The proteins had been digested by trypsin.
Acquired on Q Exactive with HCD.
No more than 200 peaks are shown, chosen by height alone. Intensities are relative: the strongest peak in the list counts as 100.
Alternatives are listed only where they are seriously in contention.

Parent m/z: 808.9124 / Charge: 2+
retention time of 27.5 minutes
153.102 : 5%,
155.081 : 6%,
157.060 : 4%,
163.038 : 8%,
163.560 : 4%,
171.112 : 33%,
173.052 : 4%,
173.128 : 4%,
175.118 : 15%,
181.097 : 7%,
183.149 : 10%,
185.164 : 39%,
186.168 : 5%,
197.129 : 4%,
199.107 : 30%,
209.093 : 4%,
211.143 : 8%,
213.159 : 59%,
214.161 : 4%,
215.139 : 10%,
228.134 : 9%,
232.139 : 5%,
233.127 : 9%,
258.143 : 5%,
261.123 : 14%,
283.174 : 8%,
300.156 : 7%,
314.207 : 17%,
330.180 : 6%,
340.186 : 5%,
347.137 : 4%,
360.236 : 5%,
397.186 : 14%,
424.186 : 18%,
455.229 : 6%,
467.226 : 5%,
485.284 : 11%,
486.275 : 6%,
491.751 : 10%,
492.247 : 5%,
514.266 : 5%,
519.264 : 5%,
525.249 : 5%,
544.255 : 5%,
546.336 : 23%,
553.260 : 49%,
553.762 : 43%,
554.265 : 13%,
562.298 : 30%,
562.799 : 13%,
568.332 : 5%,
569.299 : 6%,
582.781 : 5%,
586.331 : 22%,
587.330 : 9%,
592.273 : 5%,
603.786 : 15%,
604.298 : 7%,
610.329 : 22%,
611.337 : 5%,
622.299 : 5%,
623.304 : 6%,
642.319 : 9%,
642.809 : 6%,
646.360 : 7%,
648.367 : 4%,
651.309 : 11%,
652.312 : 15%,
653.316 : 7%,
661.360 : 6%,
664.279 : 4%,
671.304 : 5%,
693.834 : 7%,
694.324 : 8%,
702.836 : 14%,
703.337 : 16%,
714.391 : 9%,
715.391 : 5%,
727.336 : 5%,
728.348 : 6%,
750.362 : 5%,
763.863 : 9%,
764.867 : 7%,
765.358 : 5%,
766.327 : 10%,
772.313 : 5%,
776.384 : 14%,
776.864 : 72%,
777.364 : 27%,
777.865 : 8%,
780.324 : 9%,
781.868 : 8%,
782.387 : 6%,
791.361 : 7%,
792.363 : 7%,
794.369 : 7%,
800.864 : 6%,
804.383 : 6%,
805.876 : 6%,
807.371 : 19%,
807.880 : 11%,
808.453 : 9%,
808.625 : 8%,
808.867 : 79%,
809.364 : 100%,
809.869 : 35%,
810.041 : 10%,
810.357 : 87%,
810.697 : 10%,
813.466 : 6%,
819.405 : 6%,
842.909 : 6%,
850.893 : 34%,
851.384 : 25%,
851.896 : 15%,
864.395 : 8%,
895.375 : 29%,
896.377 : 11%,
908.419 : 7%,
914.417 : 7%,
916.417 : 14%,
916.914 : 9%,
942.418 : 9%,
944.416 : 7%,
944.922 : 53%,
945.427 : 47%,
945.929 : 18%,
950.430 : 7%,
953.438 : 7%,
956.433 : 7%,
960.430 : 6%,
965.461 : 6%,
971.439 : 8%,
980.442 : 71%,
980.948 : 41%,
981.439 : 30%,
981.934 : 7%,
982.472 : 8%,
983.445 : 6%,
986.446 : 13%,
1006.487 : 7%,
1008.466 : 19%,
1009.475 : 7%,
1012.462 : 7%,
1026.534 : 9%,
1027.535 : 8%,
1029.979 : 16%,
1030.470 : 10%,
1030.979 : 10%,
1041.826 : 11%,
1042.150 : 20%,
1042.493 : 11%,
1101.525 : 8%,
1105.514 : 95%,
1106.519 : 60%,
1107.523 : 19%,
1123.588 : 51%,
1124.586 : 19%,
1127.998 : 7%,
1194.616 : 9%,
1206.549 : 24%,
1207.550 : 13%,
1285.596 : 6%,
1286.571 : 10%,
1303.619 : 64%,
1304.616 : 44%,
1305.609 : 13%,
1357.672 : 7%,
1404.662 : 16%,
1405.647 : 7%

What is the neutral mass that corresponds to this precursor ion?
1615.810 Da; that is (m/z − 1.00728) times 2.

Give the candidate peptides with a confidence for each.
VLTPTPLEDNNFEK - 0.99

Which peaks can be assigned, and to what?
m/z 1105.514: y9
m/z 1303.619: y11
m/z 1106.519: y9+i
m/z 213.159: b2
m/z 553.260: y9²⁺
m/z 1304.616: y11+i
m/z 553.762: y9²⁺+i
m/z 185.164: a2
m/z 895.375: y7
m/z 1206.549: y10
m/z 1107.523: y9+2i
m/z 1008.466: y8
m/z 314.207: b3
m/z 703.337: y12²⁺+i
m/z 1404.662: y12
m/z 603.786: y10²⁺
m/z 652.312: y11²⁺
m/z 702.836: y12²⁺
m/z 1305.609: y11+2i
m/z 554.265: y9²⁺+2i
m/z 1207.550: y10+i
m/z 896.377: y7+i
m/z 651.309: y5
m/z 1286.571: y11-NH3
m/z 766.327: y6
m/z 694.324: y12-NH3²⁺
m/z 1009.475: y8+i
m/z 653.316: PTPLED internal
m/z 300.156: TPT internal
m/z 693.834: y12-H2O²⁺
m/z 1285.596: y11-H2O
m/z 186.168: a2+i
m/z 750.362: y13-H2O²⁺
m/z 544.255: y9-H2O²⁺
m/z 340.186: PLE internal
m/z 258.143: y2-H2O
m/z 214.161: b2+i